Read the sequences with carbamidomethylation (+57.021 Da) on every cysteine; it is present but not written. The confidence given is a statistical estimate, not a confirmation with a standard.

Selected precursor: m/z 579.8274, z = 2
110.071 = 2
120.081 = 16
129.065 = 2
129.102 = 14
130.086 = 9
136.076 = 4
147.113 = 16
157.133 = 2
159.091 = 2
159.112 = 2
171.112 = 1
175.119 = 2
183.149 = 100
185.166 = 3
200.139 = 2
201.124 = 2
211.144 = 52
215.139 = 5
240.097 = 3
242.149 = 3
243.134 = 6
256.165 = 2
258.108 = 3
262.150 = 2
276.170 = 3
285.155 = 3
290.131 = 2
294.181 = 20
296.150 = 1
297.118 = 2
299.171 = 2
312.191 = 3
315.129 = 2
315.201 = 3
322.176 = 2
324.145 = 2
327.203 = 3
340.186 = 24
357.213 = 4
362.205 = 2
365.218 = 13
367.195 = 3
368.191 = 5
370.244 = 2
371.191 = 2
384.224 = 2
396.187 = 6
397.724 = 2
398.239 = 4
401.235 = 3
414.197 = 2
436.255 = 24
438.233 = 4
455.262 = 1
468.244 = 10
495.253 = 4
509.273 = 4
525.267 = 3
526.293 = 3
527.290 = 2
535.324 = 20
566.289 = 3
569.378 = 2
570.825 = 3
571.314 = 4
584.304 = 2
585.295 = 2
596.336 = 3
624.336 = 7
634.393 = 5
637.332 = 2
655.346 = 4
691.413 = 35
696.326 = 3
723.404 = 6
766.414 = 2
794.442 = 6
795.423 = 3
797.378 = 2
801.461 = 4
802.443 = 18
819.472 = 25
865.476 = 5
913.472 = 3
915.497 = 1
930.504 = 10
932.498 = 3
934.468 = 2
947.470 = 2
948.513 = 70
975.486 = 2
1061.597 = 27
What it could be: {"PLEQGVVAAFK": "99%"}
Modified residues: none
Calculated monoisotopic mass: 1157.6445 Da
Mass error: -3.6 ppm
Share of listed intensity explained: 82%
Backbone bonds with an ion: 10 of 10
Species: Homo sapiens
Residues the ladder does not order: none
Annotated peaks: F immonium at 120.081 | y1-H2O at 129.102 | y1-NH3 at 130.086 | y1 at 147.113 | int VA at 171.112 | a2 at 183.149 | b2 at 211.144 | int LE-CO at 215.139 | int EQ-H2O at 240.097 | int VAA at 242.149 | int LE at 243.134 | int GVV at 256.165 | int EQ at 258.108 | y2-H2O at 276.170 | int QGV at 285.155 | y2 at 294.181 | int EQG-H2O at 297.118 | a3 at 312.191 | int EQG at 315.129 | b3-H2O at 322.176 | int GVVA at 327.203 | b3 at 340.186 | y3 at 365.218 | int LEQ at 371.191 | int QGVV at 384.224 | int EQGV at 414.197 | y4 at 436.255 | b4 at 468.244 | b5 at 525.267 | y5 at 535.324 | precursor-H2O++ at 570.825 | precursor-NH3++ at 571.314 | a6 at 596.336 | b6 at 624.336 | y6 at 634.393 | y7 at 691.413 | b7 at 723.404 | b8 at 794.442 | y8-NH3 at 802.443 | y8 at 819.472 | b9 at 865.476 | y9-H2O at 930.504 | y9 at 948.513 | y10 at 1061.597

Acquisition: The sample was sourced from Homo sapiens. Fragmentation = HCD.